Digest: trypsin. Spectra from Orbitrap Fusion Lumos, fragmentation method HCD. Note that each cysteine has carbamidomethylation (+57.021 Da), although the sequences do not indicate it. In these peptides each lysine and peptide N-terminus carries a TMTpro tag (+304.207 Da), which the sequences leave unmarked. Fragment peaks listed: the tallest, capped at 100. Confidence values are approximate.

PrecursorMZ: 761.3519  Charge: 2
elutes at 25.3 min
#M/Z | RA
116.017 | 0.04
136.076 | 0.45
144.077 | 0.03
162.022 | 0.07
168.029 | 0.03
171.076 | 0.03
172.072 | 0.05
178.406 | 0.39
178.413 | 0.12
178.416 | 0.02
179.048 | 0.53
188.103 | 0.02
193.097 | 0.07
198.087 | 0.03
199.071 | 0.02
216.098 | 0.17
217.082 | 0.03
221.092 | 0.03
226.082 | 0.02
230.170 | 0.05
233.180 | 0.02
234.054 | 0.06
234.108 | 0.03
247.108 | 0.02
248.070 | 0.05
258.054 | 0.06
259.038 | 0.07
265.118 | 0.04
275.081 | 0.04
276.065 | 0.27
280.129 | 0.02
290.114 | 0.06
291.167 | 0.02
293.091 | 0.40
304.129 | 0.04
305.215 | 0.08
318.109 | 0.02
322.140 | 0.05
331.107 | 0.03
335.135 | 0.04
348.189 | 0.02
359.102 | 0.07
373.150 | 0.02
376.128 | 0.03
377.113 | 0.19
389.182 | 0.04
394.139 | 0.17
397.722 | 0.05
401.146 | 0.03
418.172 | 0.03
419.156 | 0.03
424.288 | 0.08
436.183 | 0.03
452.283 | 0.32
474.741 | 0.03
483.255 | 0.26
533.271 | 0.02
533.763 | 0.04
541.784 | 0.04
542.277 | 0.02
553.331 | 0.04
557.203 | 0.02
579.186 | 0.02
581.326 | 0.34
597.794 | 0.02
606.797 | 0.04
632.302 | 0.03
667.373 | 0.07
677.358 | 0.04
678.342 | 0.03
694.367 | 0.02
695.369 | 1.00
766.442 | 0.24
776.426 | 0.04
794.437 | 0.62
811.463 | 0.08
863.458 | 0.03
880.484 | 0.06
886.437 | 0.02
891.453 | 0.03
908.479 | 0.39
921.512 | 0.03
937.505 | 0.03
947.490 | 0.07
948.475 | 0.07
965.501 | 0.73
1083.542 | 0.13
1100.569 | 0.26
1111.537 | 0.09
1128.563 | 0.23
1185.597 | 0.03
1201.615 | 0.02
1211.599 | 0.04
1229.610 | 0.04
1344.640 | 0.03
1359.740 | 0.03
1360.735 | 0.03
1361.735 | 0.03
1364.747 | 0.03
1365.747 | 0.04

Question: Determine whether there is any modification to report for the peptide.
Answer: No.

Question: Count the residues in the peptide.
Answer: 10 residues.

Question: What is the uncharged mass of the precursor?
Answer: That works out to 1520.689 Da: (m/z − 1.00728) × 2.

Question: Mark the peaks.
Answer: 136.076 = Y immonium; 144.077 = internal-NG-CO; 172.072 = internal-NG; 179.048 = y1; 188.103 = internal-TN-CO; 193.097 = internal-GY-CO; 198.087 = internal-TN-H2O; 216.098 = internal-TN; 221.092 = internal-GY; 247.108 = internal-YT-H2O; 265.118 = internal-YT; 275.081 = y2-H2O; 276.065 = y2-NH3; 293.091 = y2; 304.129 = internal-GYT-H2O; 305.215 = tag ion; 322.140 = internal-GYT; 335.135 = internal-NGY; 376.128 = y3-H2O; 377.113 = y3-NH3; 394.139 = y3; 424.288 = a1; 436.183 = internal-NGYT; 452.283 = b1; 553.331 = a2; 557.203 = y4; 581.326 = b2; 667.373 = a3; 677.358 = b3-H2O; 678.342 = b3-NH3; 695.369 = b3; 766.442 = a4; 776.426 = b4-H2O; 794.437 = b4; 880.484 = a5; 891.453 = b5-NH3; 908.479 = b5; 937.505 = a6; 947.490 = b6-H2O; 948.475 = b6-NH3; 965.501 = b6; 1100.569 = a7; 1111.537 = b7-NH3; 1128.563 = b7; 1201.615 = a8; 1211.599 = b8-H2O; 1229.610 = b8

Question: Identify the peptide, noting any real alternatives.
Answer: FENVNGYTNC (confidence 99%)

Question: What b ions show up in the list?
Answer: b1, b2, b3, b4, b5, b6, b7 and b8.